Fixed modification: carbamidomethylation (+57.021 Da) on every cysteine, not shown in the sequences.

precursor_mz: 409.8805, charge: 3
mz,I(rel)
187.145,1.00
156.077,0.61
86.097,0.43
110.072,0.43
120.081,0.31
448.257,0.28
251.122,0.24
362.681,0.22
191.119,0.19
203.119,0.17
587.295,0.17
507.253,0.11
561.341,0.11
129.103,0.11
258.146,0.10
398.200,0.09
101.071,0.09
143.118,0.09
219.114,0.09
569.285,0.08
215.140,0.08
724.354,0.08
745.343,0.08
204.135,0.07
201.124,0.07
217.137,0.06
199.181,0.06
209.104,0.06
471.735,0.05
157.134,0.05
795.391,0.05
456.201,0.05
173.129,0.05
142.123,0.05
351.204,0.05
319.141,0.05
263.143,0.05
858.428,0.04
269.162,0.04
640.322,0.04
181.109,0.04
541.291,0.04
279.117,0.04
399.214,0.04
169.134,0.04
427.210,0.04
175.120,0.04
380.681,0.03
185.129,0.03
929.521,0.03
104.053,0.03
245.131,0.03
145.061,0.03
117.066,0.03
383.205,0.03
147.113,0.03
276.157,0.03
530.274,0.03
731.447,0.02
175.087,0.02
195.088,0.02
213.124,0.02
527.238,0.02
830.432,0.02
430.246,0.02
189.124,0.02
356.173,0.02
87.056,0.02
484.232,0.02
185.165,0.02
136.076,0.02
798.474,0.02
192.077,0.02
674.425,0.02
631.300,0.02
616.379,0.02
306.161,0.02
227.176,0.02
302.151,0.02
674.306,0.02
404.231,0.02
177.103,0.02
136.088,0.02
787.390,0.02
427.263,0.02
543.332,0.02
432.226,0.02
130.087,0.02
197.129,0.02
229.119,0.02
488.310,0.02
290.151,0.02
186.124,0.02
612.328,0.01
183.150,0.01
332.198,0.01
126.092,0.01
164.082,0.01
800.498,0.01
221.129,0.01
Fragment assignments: y1 +H = 156.077 | y2 +I = 269.162 | y3 +N = 383.205 | y4 +F = 530.274 | y5 +G = 587.295 | y6 +H = 724.354 | y6++ = 362.681 | y7 +A = 795.391 | y7++ = 398.200 | y8++ +F = 471.735 | y9++ +A = 507.253 | b2 +TL = 215.140 | b2-H2O = 197.129 | a2 = 187.145 | int(LA-CO) = 157.134 | int(AH-CO) = 181.109 | int(LA) = 185.129 | int(AF-CO) = 191.119 | int(HG) = 195.088 | int(AH) = 209.104 | int(AF) = 219.114 | int(AFA) = 290.151 | int(GFN) = 319.141 | int(LAF) = 332.198 | int(FAH) = 356.173 | int(AFAH) = 427.210 | int(GFNI) = 432.226 | int(HGFN) = 456.201 | L/I immonium = 86.097 | N immonium = 87.056 | H immonium = 110.072 | F immonium = 120.081
Potential peptides:
1) TLAFAHGFNIH (confident)
Calculated monoisotopic mass: 1226.6196 Da
Bond coverage: 9 of 10
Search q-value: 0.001
Measured neutral mass: 1226.620 Da
Specificity: one end was not made by the enzyme
Order not fixed by the main ion series: T1-L2

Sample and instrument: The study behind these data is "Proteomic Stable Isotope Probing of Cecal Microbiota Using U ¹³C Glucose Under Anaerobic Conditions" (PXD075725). The sample: organism: mouse cecal microbiota; treatment: 100% U-13C glucose labelling; medium: deoxygenated M9 medium with 0.3 g/L sodium thioglycolate; setting: anaerobic incubation. Cleaved with trypsin. Acquisition details: instrument Orbitrap Fusion Lumos, fragmentation HCD.